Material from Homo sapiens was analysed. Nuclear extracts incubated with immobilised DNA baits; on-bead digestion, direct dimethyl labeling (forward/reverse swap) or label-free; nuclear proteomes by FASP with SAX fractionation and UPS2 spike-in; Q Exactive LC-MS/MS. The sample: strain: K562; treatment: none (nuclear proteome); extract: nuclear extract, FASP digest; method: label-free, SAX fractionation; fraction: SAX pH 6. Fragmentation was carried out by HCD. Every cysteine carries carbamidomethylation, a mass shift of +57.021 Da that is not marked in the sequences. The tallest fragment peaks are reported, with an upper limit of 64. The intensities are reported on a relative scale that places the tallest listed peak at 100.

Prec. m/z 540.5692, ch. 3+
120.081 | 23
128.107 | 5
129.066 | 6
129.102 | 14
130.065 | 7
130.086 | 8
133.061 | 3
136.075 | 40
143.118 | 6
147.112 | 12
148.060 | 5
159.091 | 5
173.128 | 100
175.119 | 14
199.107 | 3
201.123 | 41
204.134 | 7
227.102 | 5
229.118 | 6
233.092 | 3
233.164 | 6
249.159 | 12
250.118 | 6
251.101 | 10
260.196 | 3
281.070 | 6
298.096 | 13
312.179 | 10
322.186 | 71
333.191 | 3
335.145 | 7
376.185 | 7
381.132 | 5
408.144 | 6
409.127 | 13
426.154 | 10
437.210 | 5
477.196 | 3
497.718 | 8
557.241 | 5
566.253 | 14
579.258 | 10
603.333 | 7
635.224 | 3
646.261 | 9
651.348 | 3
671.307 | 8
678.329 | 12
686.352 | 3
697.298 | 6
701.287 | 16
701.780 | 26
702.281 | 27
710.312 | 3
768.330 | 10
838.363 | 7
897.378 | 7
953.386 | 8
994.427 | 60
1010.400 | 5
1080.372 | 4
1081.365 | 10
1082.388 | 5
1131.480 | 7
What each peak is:
175.119,y1 +R
322.186,y2 +F
437.210,y3 +D
566.253,y4 +E
697.298,y5 +M
768.330,y6 +A
897.378,y7 +E
994.427,y8 +P
497.718,y8++
1131.480,y9 +H
646.261,y10++ +C
201.123,b2 +SL
557.241,y9-H2O++
701.287,y11-H2O++
701.780,y11-NH3++
173.128,a2
199.107,internal PE-CO
227.102,internal PE
298.096,internal CH
426.154,internal QCH
120.081,Imm-F
702.281,y11-NH3++ M+1
Candidate: SLQCHPEAMEDFR 0.99
Molecular formula: C67H102N20O23S2
Theoretical neutral mass: 1618.6868 Da
Matched intensity: 61%
Bond coverage: 11 of 12
Protein: KAT8 regulatory NSL complex subunit 3 (KANSL3, Q9P2N6)
Location: 408-420
Taxon: Homo sapiens
Observed mass: 1618.686 Da
Order not fixed by the main ion series: S1-L2